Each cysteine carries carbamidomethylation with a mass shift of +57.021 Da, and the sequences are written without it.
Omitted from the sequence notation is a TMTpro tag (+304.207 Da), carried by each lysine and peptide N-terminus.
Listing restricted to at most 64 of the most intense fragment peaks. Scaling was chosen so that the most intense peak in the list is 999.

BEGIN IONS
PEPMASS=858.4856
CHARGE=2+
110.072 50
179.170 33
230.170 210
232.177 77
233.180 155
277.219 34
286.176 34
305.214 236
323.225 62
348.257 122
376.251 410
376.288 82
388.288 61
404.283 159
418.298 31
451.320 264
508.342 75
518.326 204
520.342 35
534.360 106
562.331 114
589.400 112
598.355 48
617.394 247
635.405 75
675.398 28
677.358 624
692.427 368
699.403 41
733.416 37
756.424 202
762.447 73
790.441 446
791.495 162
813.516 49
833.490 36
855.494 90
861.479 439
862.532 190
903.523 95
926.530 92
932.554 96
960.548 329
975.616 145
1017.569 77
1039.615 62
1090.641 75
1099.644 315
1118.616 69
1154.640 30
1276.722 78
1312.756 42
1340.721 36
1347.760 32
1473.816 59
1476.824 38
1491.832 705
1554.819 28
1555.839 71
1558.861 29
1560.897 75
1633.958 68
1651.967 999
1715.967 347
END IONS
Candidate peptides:
1) AWDIAVGTM(ox)K (confidence 99%)
Mods: oxidation on M9
Chemical formula: C65[13C]14H128N14[15N]4O21S
Share of listed intensity explained: 55%
Cleavages seen: 9 of 9
Neutral mass: 1714.957 Da
Order not shown by the fragments: none
What each peak is:
- y_1 +K, 451.32
- y_2 +M(ox), 598.36
- y_3 +T, 699.40
- y_4 +G, 756.42
- y_5 +V, 855.49
- y_6 +A, 926.53
- y_7 +I, 1039.62
- y_8 +D, 1154.64
- y_9 +W, 1340.72
- b_1 +A, 376.25
- b_2 +W, 562.33
- b_3 +D, 677.36
- b_4 +I, 790.44
- b_5 +A, 861.48
- b_6 +V, 960.55
- b_7 +G, 1017.57
- b_8 +T, 1118.62
- y_2-CH4SO, 534.36
- y_3-CH4SO, 635.41
- y_4-CH4SO, 692.43
- y_5-CH4SO, 791.50
- y_6-CH4SO, 862.53
- y_7-CH4SO, 975.62
- y_8-CH4SO, 1090.64
- y_9-CH4SO, 1276.72
- a_1, 348.26
- a_4, 762.45
- a_6, 932.55
- precursor, 1715.97
- whole tag, 305.21

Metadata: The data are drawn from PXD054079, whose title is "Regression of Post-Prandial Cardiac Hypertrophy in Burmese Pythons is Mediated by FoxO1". Biological source: Python bivittatus. Recorded for this sample: material: heart ventricle tissue; mixed: pooled feeding timepoints (TMT multiplex). The proteins underwent trypsin digestion. Data were collected on Q Exactive HF-X. The software merged each recognised isotope cluster into one peak at charge 1.